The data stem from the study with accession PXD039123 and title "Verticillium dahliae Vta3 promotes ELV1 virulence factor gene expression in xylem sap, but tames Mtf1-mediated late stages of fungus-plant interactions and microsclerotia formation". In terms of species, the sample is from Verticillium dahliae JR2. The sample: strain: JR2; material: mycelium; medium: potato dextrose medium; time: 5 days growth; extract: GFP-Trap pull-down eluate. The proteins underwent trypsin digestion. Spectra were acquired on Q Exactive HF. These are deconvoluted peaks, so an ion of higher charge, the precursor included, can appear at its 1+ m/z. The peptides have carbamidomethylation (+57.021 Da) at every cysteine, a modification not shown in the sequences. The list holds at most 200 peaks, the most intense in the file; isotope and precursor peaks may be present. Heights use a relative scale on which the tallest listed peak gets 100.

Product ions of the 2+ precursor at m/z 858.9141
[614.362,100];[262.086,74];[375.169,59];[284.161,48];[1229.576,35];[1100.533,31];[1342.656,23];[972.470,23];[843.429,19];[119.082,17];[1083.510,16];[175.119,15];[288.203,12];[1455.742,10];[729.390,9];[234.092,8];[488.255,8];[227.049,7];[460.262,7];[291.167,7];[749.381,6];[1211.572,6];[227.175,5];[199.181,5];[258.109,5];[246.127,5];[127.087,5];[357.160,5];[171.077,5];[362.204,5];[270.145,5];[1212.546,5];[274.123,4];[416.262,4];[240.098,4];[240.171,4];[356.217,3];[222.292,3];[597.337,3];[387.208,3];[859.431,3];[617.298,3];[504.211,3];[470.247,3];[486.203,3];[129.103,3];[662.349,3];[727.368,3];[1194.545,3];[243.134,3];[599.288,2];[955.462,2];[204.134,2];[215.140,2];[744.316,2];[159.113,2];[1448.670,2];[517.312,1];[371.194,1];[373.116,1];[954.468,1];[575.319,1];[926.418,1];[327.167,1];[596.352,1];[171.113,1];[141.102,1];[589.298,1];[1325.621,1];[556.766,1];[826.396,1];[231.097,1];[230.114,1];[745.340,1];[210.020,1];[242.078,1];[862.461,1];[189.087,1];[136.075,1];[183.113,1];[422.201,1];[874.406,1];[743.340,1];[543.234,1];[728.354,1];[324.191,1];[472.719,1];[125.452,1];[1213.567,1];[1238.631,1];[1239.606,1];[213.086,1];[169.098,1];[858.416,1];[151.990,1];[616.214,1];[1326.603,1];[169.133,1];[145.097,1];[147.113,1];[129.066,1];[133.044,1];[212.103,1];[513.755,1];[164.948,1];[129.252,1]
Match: TCLLEQENDPTQLR
Chance of being right: 99%
PTMs: only the fixed ones | Elemental formula: C70H117N21O27S | Cleavages seen: 12 of 13 | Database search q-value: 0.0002
Peak assignments:
133.044,immonium C(cam)
175.119,y1
199.181,int LL-28
212.103,int TQ-18
213.086,int DP
215.140,int LE-28
227.175,int LL
230.114,int TQ
234.092,a2
240.098,int EQ-18
243.134,int LE
246.127,int CL-28
258.109,int EQ
262.086,b2
274.123,int CL
288.203,y2
327.167,int PTQ
356.217,int LLE
357.160,b3-18
371.194,int LEQ
375.169,b3
387.208,int CLL
416.262,y3
460.262,a4
470.247,b4-18
488.255,b4
517.312,y4
589.298,a5
596.352,y5-18
597.337,y5-17
599.288,b5-18
614.362,y5
617.298,b5
729.390,y6
826.396,y7-17
843.429,y7
874.406,b7
954.468,y8-18
972.470,y8
1083.510,y9-17
1100.533,y9
1211.572,y10-18
1212.546,y10-17
1229.576,y10
1325.621,y11-17
1342.656,y11
1455.742,y12